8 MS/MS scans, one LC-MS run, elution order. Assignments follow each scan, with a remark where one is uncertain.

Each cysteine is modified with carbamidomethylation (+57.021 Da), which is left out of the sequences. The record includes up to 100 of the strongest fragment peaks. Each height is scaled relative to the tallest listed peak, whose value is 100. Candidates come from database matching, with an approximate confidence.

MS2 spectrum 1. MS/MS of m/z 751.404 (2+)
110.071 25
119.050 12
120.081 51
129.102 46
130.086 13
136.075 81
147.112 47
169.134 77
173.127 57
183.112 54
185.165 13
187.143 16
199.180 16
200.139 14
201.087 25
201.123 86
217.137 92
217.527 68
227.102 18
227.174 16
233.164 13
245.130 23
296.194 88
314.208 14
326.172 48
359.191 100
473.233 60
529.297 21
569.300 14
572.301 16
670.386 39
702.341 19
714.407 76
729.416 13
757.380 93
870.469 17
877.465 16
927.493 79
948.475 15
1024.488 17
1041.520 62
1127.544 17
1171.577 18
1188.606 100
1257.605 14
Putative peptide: VTIFNGLGQVNPDK
Chance of being right: 99%
Peak identities: 147.112 -> y1 | 359.191 -> y3 | 473.233 -> y4 | 572.301 -> y5 | 757.380 -> y7 | 870.469 -> y8 | 927.493 -> y9 | 1041.520 -> y10 | 1188.606 -> y11 | 201.123 -> b2 | 314.208 -> b3 | 129.102 -> y1-H2O | 130.086 -> y1-NH3 | 1024.488 -> y10-NH3 | 1171.577 -> y11-NH3 | 183.112 -> b2-H2O | 296.194 -> b3-H2O | 173.127 -> a2 | 120.081 -> F immonium

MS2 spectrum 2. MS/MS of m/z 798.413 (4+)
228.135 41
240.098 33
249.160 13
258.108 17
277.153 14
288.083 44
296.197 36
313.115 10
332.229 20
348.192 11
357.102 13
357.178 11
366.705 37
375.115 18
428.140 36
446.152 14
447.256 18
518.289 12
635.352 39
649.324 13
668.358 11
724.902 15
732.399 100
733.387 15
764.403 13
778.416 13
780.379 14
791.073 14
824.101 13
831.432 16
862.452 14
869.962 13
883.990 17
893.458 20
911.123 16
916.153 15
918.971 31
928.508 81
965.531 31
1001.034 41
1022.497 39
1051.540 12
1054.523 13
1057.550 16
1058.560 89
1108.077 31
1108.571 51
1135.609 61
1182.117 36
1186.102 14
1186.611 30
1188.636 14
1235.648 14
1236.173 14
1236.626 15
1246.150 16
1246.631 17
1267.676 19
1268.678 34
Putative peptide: LTVEQEEFVDAYTNRKPIEPVNQAMLR
Chance of being right: 90%
Peak identities: 928.508 -> y8 | 1057.550 -> y9 | 1267.676 -> y11 | 883.990 -> y15²⁺ | 965.531 -> y16²⁺ | 1001.034 -> y17²⁺ | 1058.560 -> y18²⁺ | 1108.077 -> y19²⁺ | 1246.150 -> y21²⁺ | 296.197 -> b3-H2O | 357.178 -> int(VEQ) | 1108.571 -> y19²⁺ iso1

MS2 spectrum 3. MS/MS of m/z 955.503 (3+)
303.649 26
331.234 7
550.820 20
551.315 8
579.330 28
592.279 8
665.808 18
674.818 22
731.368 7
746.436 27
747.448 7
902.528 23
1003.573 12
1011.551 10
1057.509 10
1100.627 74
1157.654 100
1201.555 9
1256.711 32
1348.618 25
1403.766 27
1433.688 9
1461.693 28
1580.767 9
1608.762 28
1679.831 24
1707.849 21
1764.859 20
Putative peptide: AGFDEGNRPIGSFLFVGPTGVGKTELAK
Chance of being right: 90%
Peak identities: 331.234 -> y3 | 746.436 -> y7 | 902.528 -> y9 | 1003.573 -> y10 | 1100.627 -> y11 | 550.820 -> y11²⁺ | 1157.654 -> y12 | 579.330 -> y12²⁺ | 1256.711 -> y13 | 1403.766 -> y14 | 1057.509 -> b10 | 1201.555 -> b12 | 1348.618 -> b13 | 674.818 -> b13²⁺ | 1461.693 -> b14 | 731.368 -> b14²⁺ | 1608.762 -> b15 | 1707.849 -> b16 | 1764.859 -> b17 | 592.279 -> b12-H2O²⁺ | 665.808 -> b13-H2O²⁺

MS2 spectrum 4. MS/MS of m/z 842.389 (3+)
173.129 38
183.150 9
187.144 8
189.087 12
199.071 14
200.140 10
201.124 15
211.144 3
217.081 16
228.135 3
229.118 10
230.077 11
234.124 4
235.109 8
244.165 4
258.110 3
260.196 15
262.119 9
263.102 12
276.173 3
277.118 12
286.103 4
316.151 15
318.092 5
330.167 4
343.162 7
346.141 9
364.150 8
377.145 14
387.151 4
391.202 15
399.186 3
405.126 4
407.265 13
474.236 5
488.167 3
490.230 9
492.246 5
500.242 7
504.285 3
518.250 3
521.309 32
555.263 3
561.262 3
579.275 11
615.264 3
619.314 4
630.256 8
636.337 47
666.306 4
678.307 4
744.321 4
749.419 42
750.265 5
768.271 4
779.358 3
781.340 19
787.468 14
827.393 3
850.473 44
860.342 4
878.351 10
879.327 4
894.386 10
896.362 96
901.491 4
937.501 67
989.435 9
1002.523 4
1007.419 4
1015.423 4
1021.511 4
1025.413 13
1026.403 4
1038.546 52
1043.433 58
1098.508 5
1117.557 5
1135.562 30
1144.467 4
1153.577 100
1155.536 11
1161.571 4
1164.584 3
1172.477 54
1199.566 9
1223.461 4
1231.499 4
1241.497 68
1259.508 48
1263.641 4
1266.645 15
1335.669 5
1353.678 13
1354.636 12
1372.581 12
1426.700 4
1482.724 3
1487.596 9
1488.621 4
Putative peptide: KFDTSSDDFESIDTSTLDNFIK
Chance of being right: 99%
Peak identities: 260.196 -> y2 | 407.265 -> y3 | 521.309 -> y4 | 636.337 -> y5 | 749.419 -> y6 | 850.473 -> y7 | 937.501 -> y8 | 1038.546 -> y9 | 1153.577 -> y10 | 1266.645 -> y11 | 1353.678 -> y12 | 1482.724 -> y13 | 276.173 -> b2 | 391.202 -> b3 | 492.246 -> b4 | 579.275 -> b5 | 666.306 -> b6 | 781.340 -> b7 | 896.362 -> b8 | 1043.433 -> b9 | 1172.477 -> b10 | 1259.508 -> b11 | 630.256 -> b11²⁺ | 1372.581 -> b12 | 1487.596 -> b13 | 744.321 -> b13²⁺ | 504.285 -> y4-NH3 | 619.314 -> y5-NH3 | 1021.511 -> y9-NH3 | 1135.562 -> y10-H2O | 1335.669 -> y12-H2O | 474.236 -> b4-H2O | 561.262 -> b5-H2O | 878.351 -> b8-H2O | 879.327 -> b8-NH3 | 1025.413 -> b9-H2O | 1026.403 -> b9-NH3 | 1241.497 -> b11-H2O | 173.129 -> int(SI-CO) | 189.087 -> int(TS) | 199.071 -> int(DT-H2O) | 201.124 -> int(SI) | 217.081 -> int(DT) | 229.118 -> int(ID) | 230.077 -> int(DN) | 234.124 -> int(NF-CO) | 235.109 -> int(FD-CO) | 262.119 -> int(NF) | 263.102 -> int(FD) | 277.118 -> int(FE) | 316.151 -> int(SID) | 318.092 -> int(SDD) | 330.167 -> int(ESI) | 343.162 -> int(LDN) | 346.141 -> int(FDT-H2O) | 364.150 -> int(FDT) | 377.145 -> int(DNF) | 405.126 -> int(SSDD) | 490.230 -> int(LDNF)

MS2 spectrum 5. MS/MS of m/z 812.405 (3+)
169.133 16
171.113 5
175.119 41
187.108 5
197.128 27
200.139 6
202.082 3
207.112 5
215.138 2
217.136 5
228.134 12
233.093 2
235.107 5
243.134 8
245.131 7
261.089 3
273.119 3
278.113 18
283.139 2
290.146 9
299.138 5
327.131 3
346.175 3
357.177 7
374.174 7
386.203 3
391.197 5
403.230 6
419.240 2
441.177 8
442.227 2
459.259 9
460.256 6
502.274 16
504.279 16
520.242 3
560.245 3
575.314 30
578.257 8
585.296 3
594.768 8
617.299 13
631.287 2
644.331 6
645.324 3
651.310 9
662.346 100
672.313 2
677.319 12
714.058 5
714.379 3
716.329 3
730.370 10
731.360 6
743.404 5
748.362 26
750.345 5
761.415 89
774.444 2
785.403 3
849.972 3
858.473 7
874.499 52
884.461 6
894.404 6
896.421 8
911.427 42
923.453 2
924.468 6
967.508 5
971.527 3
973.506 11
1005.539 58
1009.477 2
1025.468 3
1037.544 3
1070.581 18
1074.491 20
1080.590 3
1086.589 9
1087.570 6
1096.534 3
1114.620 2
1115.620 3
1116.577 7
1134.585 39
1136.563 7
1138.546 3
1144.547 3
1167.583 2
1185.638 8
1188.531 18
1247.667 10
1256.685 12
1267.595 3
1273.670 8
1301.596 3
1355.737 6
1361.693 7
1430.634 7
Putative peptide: YGNKDVAYYNLEMLVSATLDR
Chance of being right: 98%
Peak identities: 175.119 -> y1 | 290.146 -> y2 | 403.230 -> y3 | 504.279 -> y4 | 575.314 -> y5 | 662.346 -> y6 | 761.415 -> y7 | 874.499 -> y8 | 1005.539 -> y9 | 1134.585 -> y10 | 1247.667 -> y11 | 1136.563 -> y20²⁺ | 578.257 -> b5 | 677.319 -> b6 | 748.362 -> b7 | 911.427 -> b8 | 1074.491 -> b9 | 1188.531 -> b10 | 594.768 -> b10²⁺ | 651.310 -> b11²⁺ | 273.119 -> y2-NH3 | 386.203 -> y3-NH3 | 644.331 -> y6-H2O | 645.324 -> y6-NH3 | 743.404 -> y7-H2O | 1116.577 -> y10-H2O | 560.245 -> b5-H2O | 894.404 -> b8-NH3 | 171.113 -> int(VA) | 187.108 -> int(VS) | 197.128 -> int(TL-H2O) | 200.139 -> int(NL-CO) | 207.112 -> int(AY-CO) | 215.138 -> int(TL) | 217.136 -> int(ML-CO) | 228.134 -> int(NL) | 233.093 -> int(EM-CO) | 235.107 -> int(AY) | 243.134 -> int(LE) | 245.131 -> int(ML) | 261.089 -> int(EM) | 278.113 -> int(YN) | 299.138 -> int(YY-CO) | 327.131 -> int(YY) | 357.177 -> int(NLE) | 374.174 -> int(LEM) | 391.197 -> int(YNL) | 441.177 -> int(YYN) | 520.242 -> int(YNLE)

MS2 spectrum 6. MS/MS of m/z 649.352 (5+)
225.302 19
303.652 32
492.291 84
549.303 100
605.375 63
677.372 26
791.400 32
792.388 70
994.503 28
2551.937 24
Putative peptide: HALGLLTDDGLEVLVHVGLDTVALNGAPFSAK
Chance of being right: 60%
Alternative assignments: another sequence or form [40%]
Peak identities: 549.303 -> y5 | 791.400 -> y8 | 492.291 -> b5 | 605.375 -> b6

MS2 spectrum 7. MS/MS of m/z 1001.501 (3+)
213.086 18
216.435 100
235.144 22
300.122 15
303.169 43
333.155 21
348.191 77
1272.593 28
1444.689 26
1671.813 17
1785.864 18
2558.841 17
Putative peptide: IAYVPDSPDIFLNLTAYEYWHFLSK
Chance of being right: 60%
Alternative assignments: another sequence or form [40%]
Peak identities: 1272.593 -> y9 | 1444.689 -> y11 | 1671.813 -> y13 | 348.191 -> b3 | 300.122 -> int(PDS)

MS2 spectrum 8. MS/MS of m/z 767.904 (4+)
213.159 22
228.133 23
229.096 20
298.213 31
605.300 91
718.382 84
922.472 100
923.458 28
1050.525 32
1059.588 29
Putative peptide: GTGEIYVQSLNLQQFAGVLQGFITNTNR
Chance of being right: 60%
Alternative assignments: another sequence or form [40%]
Peak identities: 605.300 -> y5 | 718.382 -> y6 | 922.472 -> y8 | 1050.525 -> y9 | 213.159 -> int(VL) | 228.133 -> int(VQ)

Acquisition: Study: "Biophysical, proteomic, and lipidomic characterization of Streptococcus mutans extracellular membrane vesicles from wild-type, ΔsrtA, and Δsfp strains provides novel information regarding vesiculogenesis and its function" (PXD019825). The sample was prepared from Streptococcus mutans serotype C. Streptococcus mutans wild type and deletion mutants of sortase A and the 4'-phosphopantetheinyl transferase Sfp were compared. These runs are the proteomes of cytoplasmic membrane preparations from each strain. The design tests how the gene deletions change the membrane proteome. Experimental condition: material: cytoplasmic membrane; medium: Terleckyj defined medium; genotype: srtA deletion. Proteins were digested with trypsin. Recorded on Q Exactive HF.